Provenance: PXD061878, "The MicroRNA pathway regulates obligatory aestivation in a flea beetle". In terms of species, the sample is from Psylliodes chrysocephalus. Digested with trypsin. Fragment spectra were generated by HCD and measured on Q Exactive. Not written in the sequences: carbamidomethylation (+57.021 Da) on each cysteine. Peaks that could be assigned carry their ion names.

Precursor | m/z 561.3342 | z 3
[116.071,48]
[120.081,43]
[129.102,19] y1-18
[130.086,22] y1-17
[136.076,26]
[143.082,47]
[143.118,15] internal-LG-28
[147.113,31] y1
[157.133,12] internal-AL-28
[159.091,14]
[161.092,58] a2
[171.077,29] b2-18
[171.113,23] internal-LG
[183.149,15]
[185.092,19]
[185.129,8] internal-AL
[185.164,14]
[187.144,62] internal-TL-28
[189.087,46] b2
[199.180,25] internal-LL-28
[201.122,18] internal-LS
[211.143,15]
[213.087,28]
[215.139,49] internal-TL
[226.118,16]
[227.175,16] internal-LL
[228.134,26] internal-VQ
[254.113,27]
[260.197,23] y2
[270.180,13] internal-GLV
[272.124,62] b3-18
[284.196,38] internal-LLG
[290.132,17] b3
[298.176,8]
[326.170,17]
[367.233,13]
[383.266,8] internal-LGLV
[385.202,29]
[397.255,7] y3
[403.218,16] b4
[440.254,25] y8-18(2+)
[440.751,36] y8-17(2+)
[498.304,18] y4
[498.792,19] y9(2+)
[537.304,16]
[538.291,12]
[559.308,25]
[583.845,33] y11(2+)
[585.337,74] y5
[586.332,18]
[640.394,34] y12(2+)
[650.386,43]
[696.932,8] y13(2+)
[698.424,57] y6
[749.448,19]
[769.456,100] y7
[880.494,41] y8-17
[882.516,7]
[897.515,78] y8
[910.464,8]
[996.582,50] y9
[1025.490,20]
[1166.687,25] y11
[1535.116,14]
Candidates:
1. STTLLGLVQALSTHLK | 0.99
Precursor mass error: +2.0 ppm
Intensity explained: 69%
Protein's organism: Psylliodes chrysocephalus
Precursor neutral mass: 1680.981 Da
Stretches of unproven order: S1-T2, G6-L7